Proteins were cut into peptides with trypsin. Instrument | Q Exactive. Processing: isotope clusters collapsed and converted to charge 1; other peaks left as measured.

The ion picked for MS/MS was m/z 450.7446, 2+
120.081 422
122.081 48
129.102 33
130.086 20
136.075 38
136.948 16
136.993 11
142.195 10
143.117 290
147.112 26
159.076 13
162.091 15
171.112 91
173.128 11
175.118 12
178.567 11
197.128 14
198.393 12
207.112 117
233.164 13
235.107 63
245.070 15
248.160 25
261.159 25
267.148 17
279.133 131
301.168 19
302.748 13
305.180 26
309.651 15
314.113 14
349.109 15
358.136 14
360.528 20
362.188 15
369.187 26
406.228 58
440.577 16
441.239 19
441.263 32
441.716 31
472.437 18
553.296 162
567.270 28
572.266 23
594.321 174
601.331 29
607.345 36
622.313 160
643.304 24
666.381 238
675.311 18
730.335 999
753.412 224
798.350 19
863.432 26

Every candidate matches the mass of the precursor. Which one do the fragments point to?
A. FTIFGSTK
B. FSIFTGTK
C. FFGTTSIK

The peptide is FSIFTGTK (B). In terms of matched b and y ions, the counts are 3 for A, 8 for B and 2 for C.

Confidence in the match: 0.99
Identified fragments:
120.08: F immonium
129.10: y1-H2O+
130.09: y1-NH3+
147.11: y1+
207.11: a2+
235.11: b2+
248.16: y2+
305.18: y3+
406.23: y4+
553.30: y5+
666.38: y6+
753.41: y7+